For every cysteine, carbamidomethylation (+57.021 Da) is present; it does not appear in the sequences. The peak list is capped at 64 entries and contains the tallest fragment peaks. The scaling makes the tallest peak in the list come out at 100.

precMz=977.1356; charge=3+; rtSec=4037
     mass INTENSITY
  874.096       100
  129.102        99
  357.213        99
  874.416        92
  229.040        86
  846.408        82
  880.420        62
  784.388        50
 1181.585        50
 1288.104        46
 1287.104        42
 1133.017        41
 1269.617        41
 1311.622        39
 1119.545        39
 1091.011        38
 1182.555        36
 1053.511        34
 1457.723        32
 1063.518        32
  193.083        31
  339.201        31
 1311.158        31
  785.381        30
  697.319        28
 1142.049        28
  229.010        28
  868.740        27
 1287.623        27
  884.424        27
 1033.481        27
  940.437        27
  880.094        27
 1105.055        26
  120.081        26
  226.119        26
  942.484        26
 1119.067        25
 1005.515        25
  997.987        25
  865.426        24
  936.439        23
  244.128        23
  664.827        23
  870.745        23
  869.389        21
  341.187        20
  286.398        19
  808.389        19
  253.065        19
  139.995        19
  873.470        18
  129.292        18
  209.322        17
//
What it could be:
  KDIPNENELQFQIKECHLNADTVSS: 0.90
PTMs: only the fixed ones; Molecular formula: C124H197N35O45S; Backbone bonds with an ion: 8 of 24; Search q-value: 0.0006; Species: Homo sapiens
Assignments:
- 357.213: b3+
- 1181.585: b10+
- 1287.104: y22++
- 1311.622: b11-NH3+
- 1053.511: b9+
- 193.083: y2+
- 339.201: b3-H2O+
- 697.319: int(PNENEL)
- 940.437: b8+
- 120.081: F immonium
- 226.119: b2-H2O+
- 1119.067: b18++
- 244.128: b2+
- 664.827: b11++

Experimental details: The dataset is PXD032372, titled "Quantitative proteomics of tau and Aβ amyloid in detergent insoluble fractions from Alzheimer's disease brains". Source organism: Homo sapiens. Sample conditions: material: frontal cortex; clinical group: Alzheimer's disease. Digestion was done with Lys-N. Fragmentation by HCD; spectra measured on Orbitrap Eclipse.